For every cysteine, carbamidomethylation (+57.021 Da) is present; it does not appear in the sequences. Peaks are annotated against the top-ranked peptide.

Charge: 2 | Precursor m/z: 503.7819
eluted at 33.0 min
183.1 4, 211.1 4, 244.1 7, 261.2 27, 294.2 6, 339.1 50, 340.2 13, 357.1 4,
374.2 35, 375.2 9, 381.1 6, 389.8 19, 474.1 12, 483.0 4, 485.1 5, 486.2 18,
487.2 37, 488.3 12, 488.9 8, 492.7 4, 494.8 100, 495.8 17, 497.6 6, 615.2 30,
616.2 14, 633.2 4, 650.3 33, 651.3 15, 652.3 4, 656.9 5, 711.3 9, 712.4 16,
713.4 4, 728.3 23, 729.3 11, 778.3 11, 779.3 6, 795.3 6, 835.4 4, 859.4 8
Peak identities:
y2: 261.2
y3: 374.2
y4: 487.2
y5: 650.3
y6: 778.3
y6++: 389.8
y7-H2O: 859.4
b2-H2O: 211.1
b3-H2O: 339.1
b5-H2O: 615.2
b6-H2O: 728.3
precursor-H2O++: 494.8
y3 M+1: 375.2
y4 M+1: 488.3
y5 M+1: 651.3
y6 M+1: 779.3
Sequence: EVQYLINK
Probability correct: 0.85
Other possibilities: EVQYLLNK [0.15]
Elemental formula: C46H75N11O14 | Precursor mass error: -0.2 ppm | Explained intensity: 69% | Residues whose order the peaks leave open: E1-V2, N7-K8

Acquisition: Proteins were subjected to digestion with trypsin. Ion dissociation was performed by CID. Low-resolution MS/MS; allow 0.5 m/z on fragment masses.